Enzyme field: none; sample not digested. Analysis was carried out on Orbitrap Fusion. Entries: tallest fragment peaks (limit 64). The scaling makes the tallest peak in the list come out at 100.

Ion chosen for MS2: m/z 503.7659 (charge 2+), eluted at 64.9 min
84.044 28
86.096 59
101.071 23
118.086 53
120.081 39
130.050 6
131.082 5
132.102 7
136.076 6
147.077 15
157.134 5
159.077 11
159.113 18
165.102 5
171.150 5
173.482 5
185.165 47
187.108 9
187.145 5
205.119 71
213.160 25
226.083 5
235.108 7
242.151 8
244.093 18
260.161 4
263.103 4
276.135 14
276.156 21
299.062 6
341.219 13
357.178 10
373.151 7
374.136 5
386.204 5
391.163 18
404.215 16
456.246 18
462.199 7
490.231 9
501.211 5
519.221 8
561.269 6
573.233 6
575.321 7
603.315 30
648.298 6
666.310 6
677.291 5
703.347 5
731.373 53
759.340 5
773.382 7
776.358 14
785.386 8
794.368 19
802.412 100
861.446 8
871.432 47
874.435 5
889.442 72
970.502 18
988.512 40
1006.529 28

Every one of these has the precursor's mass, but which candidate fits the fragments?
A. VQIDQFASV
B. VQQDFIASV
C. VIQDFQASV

C, namely VIQDFQASV. b and y ion matches: 9 for A, 6 for B and 13 for C.

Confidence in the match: almost certain
Peak annotations: immonium Q-17 at 84.044, immonium L/I at 86.096, immonium Q at 101.071, y1 at 118.086, immonium F at 120.081, int. AS-28 at 131.082, int. AS at 159.077, a2 at 185.165, y2-18 at 187.108, y2 at 205.119, b2 at 213.160, int. DF-28 at 235.108, int. IQ at 242.151, int. QD at 244.093, int. DF at 263.103, int. FQ at 276.135, y3 at 276.156, b3 at 341.219, int. IQD at 357.178, y4-18 at 386.204, int. QDF at 391.163, y4 at 404.215, b4 at 456.246, int. DFQA at 462.199, int. QDFQ at 519.221, a5 at 575.321, b5 at 603.315, y6-18 at 648.298, y6 at 666.310, b6 at 731.373, y7-18 at 776.358, b7-17 at 785.386, y7 at 794.368, b7 at 802.412, a8 at 861.446, b8-18 at 871.432, b8 at 889.442, precursor at 1006.529